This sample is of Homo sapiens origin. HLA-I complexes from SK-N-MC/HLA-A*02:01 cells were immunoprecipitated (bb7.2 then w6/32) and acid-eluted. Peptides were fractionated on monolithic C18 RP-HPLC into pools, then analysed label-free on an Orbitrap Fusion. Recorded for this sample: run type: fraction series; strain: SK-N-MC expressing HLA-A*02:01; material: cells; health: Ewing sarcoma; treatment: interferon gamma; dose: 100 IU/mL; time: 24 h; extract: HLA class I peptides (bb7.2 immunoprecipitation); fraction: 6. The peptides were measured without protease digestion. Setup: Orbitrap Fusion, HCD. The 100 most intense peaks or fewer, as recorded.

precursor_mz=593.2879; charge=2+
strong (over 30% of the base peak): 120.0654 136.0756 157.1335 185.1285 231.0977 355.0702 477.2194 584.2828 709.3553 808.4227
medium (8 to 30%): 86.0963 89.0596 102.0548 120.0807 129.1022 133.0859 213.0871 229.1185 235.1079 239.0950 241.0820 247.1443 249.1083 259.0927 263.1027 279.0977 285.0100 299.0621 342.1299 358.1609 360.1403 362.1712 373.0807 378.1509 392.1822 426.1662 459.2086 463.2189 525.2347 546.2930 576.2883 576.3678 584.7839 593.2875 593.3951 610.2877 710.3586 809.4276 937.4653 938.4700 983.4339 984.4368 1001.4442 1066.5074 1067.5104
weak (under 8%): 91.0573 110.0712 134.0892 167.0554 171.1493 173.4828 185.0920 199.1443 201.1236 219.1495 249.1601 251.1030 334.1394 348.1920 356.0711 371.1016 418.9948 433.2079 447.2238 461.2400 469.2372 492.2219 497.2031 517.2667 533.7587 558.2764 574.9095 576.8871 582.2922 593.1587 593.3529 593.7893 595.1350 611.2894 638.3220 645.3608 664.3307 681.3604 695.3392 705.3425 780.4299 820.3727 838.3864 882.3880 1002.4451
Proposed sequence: ALYDFVVEET
Confidence in the match: 0.99
PTMs: none
Chemical formula: C55H80N10O19
Calculated monoisotopic mass: 1184.5601 Da
Precursor mass error: +0.9 ppm
Explained intensity: 68%
Bonds covered: 8 of 9
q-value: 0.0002
Protein's organism: Homo sapiens
Neutral mass: 1184.561 Da
Interpreted peaks:
120.07: y1
231.10: y2-H2O
709.36: b6
157.13: a2
136.08: imm. Y
808.42: b7
477.22: y4
584.28: parent-H2O++
185.13: b2
102.05: y1-H2O
120.08: imm. F
86.10: imm. L/I
1066.51: b9
937.47: b8
249.11: y2
983.43: y8-H2O
610.29: b5
378.15: y3
279.10: int(YD)
263.10: int(DF)
362.17: int(DFV)
426.17: int(YDF)
584.78: parent-H2O++ isotope
459.21: y4-H2O
259.09: int(EE)
229.12: int(VE)
358.16: int(VEE)
1001.44: y8
360.14: y3-H2O
463.22: b4
1067.51: b9 isotope
710.36: b6 isotope
576.29: y5
593.29: parent++
809.43: b7 isotope
247.14: int(FV)
938.47: b8 isotope
525.23: int(YDFV)
392.18: int(LYD)
984.44: y8-H2O isotope
241.08: int(EE-H2O)
235.11: int(DF-CO)
201.12: int(VE-CO)
681.36: a6
219.15: int(FV-CO)
582.29: a5
820.37: y7-H2O
348.19: b3
1002.45: y8 isotope
593.79: parent++ isotope
705.34: y6-H2O
199.14: int(VV)
461.24: int(DFVV)
171.15: int(VV-CO)
558.28: y5-H2O
611.29: b5 isotope
780.43: a7
838.39: y7
251.10: int(YD-CO)